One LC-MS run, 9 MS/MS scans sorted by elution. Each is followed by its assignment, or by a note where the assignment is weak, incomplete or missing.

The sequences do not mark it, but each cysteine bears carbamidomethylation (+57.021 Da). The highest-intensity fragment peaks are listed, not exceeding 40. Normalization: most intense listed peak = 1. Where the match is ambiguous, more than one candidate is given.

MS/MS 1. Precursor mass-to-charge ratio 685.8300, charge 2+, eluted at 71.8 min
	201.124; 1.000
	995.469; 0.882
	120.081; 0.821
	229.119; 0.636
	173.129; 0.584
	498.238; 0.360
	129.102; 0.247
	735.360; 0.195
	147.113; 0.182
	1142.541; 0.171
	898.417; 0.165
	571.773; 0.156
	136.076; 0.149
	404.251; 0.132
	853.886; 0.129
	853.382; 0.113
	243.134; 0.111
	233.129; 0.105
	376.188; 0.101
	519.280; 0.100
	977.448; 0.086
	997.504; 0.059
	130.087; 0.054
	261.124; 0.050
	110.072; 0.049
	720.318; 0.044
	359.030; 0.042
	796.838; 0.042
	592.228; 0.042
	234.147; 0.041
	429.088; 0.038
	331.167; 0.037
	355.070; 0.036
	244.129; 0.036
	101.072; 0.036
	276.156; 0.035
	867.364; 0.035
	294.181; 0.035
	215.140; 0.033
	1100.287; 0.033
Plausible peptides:
1) DIFPYSEN(deam)KEK, 99%
Formula: C62H91N13O22
Matched peaks:
- Imm-F, 120.081
- y1-H2O, 129.102
- y1-NH3, 130.087
- Imm-Y, 136.076
- y1, 147.113
- a2, 201.124
- b2, 229.119
- int. PY-CO, 233.129
- int. N(deam)K, 244.129
- int. PY, 261.124
- y2, 276.156
- b3, 376.188
- y3, 404.251
- y8^2+, 498.238
- y4, 519.280
- y9^2+, 571.773
- int. PYSEN(deam), 592.228
- int. PYSEN(deam)K, 720.318
- y6, 735.360
- y7, 898.417
- y8, 995.469
- y9, 1142.541

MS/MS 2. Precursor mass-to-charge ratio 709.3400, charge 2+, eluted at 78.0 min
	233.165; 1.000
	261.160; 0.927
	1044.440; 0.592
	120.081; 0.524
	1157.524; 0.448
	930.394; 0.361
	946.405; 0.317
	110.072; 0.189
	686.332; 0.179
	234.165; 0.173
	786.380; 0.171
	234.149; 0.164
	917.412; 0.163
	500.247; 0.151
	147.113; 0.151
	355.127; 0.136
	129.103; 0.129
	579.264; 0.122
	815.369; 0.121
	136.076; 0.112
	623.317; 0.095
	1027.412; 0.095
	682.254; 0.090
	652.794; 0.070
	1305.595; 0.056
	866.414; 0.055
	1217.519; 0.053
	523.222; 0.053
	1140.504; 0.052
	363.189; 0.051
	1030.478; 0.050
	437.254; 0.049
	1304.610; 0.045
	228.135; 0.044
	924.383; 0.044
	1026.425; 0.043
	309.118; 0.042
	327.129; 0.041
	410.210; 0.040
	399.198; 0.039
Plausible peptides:
1) IFINN(deam)EWHESK, 98%
Formula: C65H92N16O20
Matched peaks:
- Imm-H, 110.072
- Imm-F, 120.081
- y1-H2O, 129.103
- y1, 147.113
- int. IN, 228.135
- a2, 233.165
- y2, 234.149
- b2, 261.160
- y3, 363.189
- y4, 500.247
- y9^2+, 579.264
- y10^2+, 652.794
- y5, 686.332
- y6, 815.369
- y7, 930.394
- y8-H2O, 1026.425
- y8-NH3, 1027.412
- y8, 1044.440
- y9-NH3, 1140.504
- y9, 1157.524
- y10, 1304.610

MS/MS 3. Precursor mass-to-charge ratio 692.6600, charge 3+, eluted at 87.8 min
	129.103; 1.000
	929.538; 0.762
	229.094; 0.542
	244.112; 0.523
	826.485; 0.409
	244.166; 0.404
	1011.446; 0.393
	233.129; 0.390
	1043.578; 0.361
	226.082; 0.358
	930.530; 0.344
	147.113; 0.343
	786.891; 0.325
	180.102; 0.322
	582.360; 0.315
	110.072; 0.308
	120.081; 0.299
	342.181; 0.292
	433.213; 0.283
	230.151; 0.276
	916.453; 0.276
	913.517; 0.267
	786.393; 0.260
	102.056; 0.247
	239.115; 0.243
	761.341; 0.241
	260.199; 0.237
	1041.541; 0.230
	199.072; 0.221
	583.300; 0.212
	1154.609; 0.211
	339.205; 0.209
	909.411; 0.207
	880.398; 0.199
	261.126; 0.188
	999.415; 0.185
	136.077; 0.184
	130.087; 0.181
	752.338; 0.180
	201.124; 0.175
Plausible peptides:
1) ENPYGEDDNKSPFPLQPK via the M+1 peak, 40%
2) EN(deam)PYGEDDNKSPFPLQPK, 30%
3) ENPYGEDDN(deam)KSPFPLQPK, 20%
Matched peaks (top candidate):
- a1, 102.056
- Imm-F, 120.081
- y1-H2O, 129.103
- y1-NH3, 130.087
- Imm-Y, 136.077
- y1, 147.113
- b2-H2O, 226.082
- y2, 244.166
- int. PLQ, 339.205
- int. PFP, 342.181
- y5, 582.360
- y14^2+, 786.393
- y14^2+ iso1, 786.891
- y7, 826.485
- y8, 913.517
- y16^2+, 916.453

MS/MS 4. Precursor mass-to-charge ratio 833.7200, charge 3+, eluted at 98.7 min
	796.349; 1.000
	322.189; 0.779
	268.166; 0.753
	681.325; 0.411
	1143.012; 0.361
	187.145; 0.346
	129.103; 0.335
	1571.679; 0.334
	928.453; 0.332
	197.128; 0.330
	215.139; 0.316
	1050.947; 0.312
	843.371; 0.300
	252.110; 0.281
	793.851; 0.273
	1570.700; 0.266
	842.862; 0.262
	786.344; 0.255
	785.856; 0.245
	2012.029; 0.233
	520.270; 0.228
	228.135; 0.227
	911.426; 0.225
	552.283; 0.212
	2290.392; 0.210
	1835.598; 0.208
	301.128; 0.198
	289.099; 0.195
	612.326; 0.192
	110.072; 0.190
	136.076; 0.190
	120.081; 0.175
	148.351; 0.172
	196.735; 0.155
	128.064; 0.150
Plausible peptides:
1) LTALDYHNPAGFN(deam)CKDETEFR, 60%
2) LTALDYHN(deam)PAGFNCKDETEFR, 25%
The fragments leave the site open.
Matched peaks (top candidate):
- Imm-H, 110.072
- Imm-F, 120.081
- Imm-Y, 136.076
- a2, 187.145
- b2-H2O, 197.128
- b2, 215.139
- int. HN, 252.110
- b3-H2O, 268.166
- int. YH, 301.128
- y2, 322.189
- y4, 552.283
- y5, 681.325
- y13^2+, 786.344
- y6, 796.349
- y14^2+, 843.371
- b8-NH3, 911.426
- b8, 928.453
- y17^2+, 1050.947
- y19^2+, 1143.012
- y13, 1571.679

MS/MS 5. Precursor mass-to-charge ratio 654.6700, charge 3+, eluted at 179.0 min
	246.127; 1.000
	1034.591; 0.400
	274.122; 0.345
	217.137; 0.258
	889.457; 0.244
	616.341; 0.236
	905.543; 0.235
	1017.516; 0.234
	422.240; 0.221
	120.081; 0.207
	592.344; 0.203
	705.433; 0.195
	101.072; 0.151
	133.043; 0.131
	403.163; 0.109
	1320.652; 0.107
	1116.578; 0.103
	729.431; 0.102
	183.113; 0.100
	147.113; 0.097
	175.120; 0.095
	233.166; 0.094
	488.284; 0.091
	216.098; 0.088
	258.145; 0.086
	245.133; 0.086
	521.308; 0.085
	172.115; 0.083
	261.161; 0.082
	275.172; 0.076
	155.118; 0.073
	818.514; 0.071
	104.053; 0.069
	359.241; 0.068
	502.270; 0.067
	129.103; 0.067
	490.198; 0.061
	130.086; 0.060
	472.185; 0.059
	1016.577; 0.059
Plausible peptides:
1) MLSAVSQQVQCIQEALR via the M+1 peak, 85%
Formula: C81H141N25O27S2
Matched peaks:
- Imm-Q, 101.072
- Imm-M, 104.053
- Imm-C(cam), 133.043
- y1, 175.120
- a2, 217.137
- b2, 245.133
- int. SAV, 258.145
- y3, 359.241
- y4, 488.284
- b5, 502.270
- y5, 616.341
- y6, 729.431
- y7, 889.457
- y8, 1017.516
- y9, 1116.578

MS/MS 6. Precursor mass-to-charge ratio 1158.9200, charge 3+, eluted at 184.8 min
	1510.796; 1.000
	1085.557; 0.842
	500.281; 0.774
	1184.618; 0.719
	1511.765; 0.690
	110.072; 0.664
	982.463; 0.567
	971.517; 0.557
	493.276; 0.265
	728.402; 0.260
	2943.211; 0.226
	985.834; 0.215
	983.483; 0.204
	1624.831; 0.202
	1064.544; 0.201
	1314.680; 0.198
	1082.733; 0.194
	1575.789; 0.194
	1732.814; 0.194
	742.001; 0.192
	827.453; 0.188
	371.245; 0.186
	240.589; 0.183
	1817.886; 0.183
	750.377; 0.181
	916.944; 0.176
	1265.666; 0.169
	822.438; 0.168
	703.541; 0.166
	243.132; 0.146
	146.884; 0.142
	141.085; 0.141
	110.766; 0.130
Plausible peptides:
1) IEIHEQEAILHNFSSTNPTQVNGSVIDEPVR via the M+1 peak, 90%
Formula: C150H237N43O52
Matched peaks:
- Imm-H, 110.072
- b2, 243.132
- y3, 371.245
- b4, 493.276
- y4, 500.281
- y6, 728.402
- b6, 750.377
- y7, 827.453
- b16-NH3^2+, 916.944
- y9, 971.517
- b17^2+, 982.463
- y10, 1085.557
- y11, 1184.618
- y14, 1510.796
- y15, 1624.831

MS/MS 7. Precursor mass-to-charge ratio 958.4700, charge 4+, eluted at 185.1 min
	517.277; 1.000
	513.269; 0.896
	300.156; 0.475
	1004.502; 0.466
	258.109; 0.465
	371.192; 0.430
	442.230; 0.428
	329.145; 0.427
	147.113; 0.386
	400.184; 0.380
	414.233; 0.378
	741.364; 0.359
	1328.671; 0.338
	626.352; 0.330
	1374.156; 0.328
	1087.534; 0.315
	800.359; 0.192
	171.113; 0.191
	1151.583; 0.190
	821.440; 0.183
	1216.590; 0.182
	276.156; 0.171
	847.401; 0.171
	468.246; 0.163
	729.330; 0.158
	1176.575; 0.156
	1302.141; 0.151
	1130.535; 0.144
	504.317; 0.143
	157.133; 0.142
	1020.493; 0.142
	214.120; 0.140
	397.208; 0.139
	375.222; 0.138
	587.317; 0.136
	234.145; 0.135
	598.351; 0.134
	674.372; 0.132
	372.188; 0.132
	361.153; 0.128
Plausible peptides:
1) LGEAAALENNTGSEATGPSRPLPDAPHGVMDSGLPWSK via the M+1 peak, 85%
Formula: C164H257N47O57S
Matched peaks:
- y1, 147.113
- b2, 171.113
- int. AAA, 214.120
- y2, 234.145
- int. GEA, 258.109
- b3, 300.156
- int. GEAA, 329.145
- b4, 371.192
- int. LPDA, 397.208
- a5, 414.233
- b5, 442.230
- b6, 513.269
- y4, 517.277
- b7, 626.352
- y14^2+, 741.364
- y16^2+, 847.401
- y9, 1020.493
- y11, 1176.575

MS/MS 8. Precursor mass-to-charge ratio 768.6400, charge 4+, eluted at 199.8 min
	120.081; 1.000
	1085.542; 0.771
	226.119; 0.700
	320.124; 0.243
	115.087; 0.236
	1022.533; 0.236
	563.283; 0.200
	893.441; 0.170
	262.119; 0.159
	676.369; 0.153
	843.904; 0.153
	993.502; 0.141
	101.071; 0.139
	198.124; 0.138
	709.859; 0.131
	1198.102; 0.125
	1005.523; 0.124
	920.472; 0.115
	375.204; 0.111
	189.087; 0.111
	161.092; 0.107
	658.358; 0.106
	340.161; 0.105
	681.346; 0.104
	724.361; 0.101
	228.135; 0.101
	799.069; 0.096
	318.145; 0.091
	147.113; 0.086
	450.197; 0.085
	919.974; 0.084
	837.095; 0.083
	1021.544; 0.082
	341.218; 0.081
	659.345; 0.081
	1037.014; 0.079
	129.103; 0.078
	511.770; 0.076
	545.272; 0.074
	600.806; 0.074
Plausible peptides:
1) TSFNLLPQPSSIVLEEDHKVEESCAIK via the M+1 peak, 85%
Formula: C134H216N34O46S
Matched peaks:
- Imm-Q, 101.071
- Imm-F, 120.081
- y1-H2O, 129.103
- y1, 147.113
- a2, 161.092
- b2, 189.087
- int. PQ-CO, 198.124
- int. PQ, 226.119
- int. NL, 228.135
- int. FN, 262.119
- b3-H2O, 318.145
- int. NLL, 341.218
- int. FNL, 375.204
- b4, 450.197
- b5-H2O, 545.272
- b5, 563.283
- y10^2+, 600.806
- b6-H2O, 658.358
- b6-NH3, 659.345
- b6, 676.369
- y21^3+, 799.069
- y14^2+, 843.904
- y15^2+, 893.441
- y17^2+, 993.502
- y18^2+, 1037.014
- y21^2+, 1198.102

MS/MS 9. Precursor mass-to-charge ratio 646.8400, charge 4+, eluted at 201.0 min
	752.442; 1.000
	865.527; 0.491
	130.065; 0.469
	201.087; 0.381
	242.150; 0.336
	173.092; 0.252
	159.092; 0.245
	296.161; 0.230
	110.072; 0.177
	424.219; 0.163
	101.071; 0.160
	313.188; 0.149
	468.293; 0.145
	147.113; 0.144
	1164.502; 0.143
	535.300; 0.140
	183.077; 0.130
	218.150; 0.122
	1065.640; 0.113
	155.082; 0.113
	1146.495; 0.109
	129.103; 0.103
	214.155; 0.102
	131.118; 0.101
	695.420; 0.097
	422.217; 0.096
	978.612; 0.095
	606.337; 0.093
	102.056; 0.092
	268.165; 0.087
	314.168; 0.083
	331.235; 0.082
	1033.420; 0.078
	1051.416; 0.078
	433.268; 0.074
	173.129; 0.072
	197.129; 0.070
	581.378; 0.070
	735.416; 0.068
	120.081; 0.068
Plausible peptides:
1) EALQINQDHPDAWSLIGNLHLAK via the M+1 peak, 90%
Formula: C115H179N33O35
Matched peaks:
- Imm-Q, 101.071
- a1, 102.056
- Imm-H, 110.072
- y1-H2O, 129.103
- y1, 147.113
- Imm-W, 159.092
- a2, 173.092
- b2-H2O, 183.077
- b2, 201.087
- int. LQ-CO, 214.155
- y2, 218.150
- int. LQ, 242.150
- b3-H2O, 296.161
- int. ALQ, 313.188
- b3, 314.168
- y3, 331.235
- int. GNLH, 422.217
- b4-H2O, 424.219
- y8^2+, 433.268
- y4, 468.293
- y5, 581.378
- y6, 695.420
- y7-NH3, 735.416
- y7, 752.442
- y8, 865.527
- y9, 978.612
- y10, 1065.640

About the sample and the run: Sample species: Homo sapiens. Experimental condition: material: cell line. Proteolysis was carried out with trypsin. The experiment used HCD for fragmentation.